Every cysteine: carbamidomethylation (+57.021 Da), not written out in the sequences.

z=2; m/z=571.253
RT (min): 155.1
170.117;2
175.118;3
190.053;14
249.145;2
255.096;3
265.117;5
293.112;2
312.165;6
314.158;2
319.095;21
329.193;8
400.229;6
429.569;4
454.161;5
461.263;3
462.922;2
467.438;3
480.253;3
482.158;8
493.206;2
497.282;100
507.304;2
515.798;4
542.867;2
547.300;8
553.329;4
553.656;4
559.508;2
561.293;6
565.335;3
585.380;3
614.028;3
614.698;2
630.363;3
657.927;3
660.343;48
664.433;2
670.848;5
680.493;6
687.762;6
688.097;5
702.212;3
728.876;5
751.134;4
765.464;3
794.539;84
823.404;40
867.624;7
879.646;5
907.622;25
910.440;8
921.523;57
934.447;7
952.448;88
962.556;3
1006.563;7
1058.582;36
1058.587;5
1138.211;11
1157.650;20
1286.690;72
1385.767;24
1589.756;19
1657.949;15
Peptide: (ac)-M(ox)EYYPAPGR
Certainty: very high, 99%
Close rivals: none
Mods: acetylation on the N-terminus and oxidation on M1
Formula: C51H72N12O16S
Calculated mass: 1140.4910 Da
Explained intensity: 42%
Bond coverage: 7 of 8
Observed mass: 1140.491 Da
Identified fragments: 175.118: y1, 329.193: y3, 400.229: y4, 497.282: y5, 249.145: y5++, 660.343: y6, 823.404: y7, 952.448: y8, 190.053: b1, 319.095: b2, 482.158: b3, 312.165: y3-NH3, 480.253: y5-NH3, 934.447: y8-H2O, 255.096: b2-CH4SO, 454.161: a3, 265.117: int EY-CO, 293.112: int EY

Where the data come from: Biological source: Physcomitrium patens. Proteolysis was carried out with trypsin. The mass spectrometer used for acquisition was LTQ Orbitrap Velos.